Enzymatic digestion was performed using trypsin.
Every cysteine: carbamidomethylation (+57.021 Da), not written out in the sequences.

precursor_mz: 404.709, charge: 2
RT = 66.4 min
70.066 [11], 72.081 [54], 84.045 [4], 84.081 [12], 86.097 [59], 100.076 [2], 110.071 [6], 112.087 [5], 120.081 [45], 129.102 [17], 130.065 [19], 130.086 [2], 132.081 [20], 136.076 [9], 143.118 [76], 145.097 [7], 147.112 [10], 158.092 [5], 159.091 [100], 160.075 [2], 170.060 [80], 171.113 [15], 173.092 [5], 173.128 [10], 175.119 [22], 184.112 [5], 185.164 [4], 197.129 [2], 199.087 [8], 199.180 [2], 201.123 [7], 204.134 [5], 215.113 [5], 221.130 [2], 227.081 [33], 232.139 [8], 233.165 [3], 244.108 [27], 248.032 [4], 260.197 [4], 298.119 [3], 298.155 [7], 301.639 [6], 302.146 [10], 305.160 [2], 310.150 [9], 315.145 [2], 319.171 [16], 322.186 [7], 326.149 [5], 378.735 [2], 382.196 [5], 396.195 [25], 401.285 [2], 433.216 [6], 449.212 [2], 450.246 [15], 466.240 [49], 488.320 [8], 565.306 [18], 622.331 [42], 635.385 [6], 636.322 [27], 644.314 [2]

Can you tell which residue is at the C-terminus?
Arginine, written R.

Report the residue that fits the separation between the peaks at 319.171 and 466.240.
For a gap of 147.069, the match is phenylalanine (F), with residue mass 147.068.

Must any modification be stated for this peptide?
Negative.

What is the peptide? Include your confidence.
{"WGVFSGR": "very high"}

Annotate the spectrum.
175.119	y_1
232.139	y_2
319.171	y_3
466.240	y_4
565.306	y_5
622.331	y_6
244.108	b_2
158.092	y_1-NH3
215.113	y_2-NH3
302.146	y_3-NH3
449.212	y_4-NH3
396.195	precursor-NH3 2+
72.081	immonium V
112.087	immonium R-NH3
120.081	immonium F
159.091	immonium W

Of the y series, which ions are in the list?
y1, y2, y3, y4, y5 and y6.

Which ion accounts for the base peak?
The m/z 159.091 peak is immonium W, meaning the immonium ion of tryptophan.